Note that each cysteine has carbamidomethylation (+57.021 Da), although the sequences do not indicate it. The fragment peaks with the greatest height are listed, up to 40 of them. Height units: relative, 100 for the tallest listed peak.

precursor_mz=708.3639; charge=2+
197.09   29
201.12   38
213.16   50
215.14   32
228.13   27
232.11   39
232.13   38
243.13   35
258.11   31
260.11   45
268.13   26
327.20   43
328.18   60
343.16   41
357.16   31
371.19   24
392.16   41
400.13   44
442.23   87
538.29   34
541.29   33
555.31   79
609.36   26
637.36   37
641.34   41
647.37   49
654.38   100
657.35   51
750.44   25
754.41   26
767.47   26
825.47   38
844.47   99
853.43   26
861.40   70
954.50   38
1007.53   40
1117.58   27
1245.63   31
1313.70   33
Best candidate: LVDLNVIEQCVN
How sure: 99%
Elemental formula: C60H102N16O21S | Theoretical neutral mass: 1414.7126 Da | Backbone bonds with an ion: 7 of 11 | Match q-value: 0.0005 | Residues whose order the peaks leave open: L1-V2, L4-N5, E8-Q9, V11-N12
Fragment matches:
213.16,b2
232.13,y2
327.20,internal LNV
328.18,b3
343.16,internal DLN
371.19,internal IEQ
392.16,y3
442.23,internal VDLN
538.29,b5-NH3
555.31,b5
637.36,b6-NH3
654.38,b6
750.44,b7-NH3
767.47,b7
861.40,y7
1007.53,b9-NH3

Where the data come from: The specimen is from Phaeodactylum tricornutum. The sample: material: cells. The digestion used trypsin. Instrument | Q Exactive Plus.